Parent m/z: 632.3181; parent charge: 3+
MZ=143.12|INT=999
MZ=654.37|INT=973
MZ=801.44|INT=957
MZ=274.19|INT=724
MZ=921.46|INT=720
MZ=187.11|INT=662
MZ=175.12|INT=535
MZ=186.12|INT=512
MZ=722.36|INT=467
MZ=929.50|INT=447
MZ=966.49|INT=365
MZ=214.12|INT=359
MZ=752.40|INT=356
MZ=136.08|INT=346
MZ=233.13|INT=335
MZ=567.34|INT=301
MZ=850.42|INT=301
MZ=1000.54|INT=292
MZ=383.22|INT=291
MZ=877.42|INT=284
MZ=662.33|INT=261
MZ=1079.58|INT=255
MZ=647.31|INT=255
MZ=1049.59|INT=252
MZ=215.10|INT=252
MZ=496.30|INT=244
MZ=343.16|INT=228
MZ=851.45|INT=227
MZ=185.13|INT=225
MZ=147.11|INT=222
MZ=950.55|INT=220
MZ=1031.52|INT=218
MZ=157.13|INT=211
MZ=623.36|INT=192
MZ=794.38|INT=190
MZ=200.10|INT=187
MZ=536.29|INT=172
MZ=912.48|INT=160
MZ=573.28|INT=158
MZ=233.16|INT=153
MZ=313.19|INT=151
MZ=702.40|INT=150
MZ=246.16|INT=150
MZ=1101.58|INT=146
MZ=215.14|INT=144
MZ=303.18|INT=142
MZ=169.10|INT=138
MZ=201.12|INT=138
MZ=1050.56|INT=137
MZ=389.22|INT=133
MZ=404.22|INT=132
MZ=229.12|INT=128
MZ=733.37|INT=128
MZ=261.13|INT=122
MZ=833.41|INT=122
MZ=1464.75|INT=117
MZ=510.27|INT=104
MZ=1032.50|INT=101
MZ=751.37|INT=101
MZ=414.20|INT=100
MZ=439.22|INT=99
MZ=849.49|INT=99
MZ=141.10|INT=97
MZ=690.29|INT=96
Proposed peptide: [Carbamidomethyl]-LPYSEFTAQFSALHAR
How sure: moderate, 70%
Next best: LPYSE[Carbamidomethyl]FTAQFSALHAR (very weak, 5%)
Neutral mass: 1893.932 Da
Peak labels (first sequence): 175.12 y1, 246.16 y2, 383.22 y3, 496.30 y4, 567.34 y5, 654.37 y6, 801.44 y7, 929.50 y8, 1000.54 y9, 1101.58 y10, 647.31 b5, 794.38 b6, 912.48 y8-NH3, 877.42 b7-H2O, 143.12 a1, 136.08 imm(Y)

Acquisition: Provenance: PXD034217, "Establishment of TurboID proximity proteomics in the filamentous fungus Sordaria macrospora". The sample is from Sordaria macrospora. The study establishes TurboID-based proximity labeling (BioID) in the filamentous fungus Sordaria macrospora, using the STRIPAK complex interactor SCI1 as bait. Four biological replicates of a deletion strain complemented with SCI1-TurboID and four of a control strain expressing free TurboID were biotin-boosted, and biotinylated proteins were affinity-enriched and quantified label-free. Peptides were generated by digestion with trypsin. The mass spectrometer was Q Exactive HF. Multiply charged fragments may be listed at their singly charged m/z, since the data were charge-deconvoluted.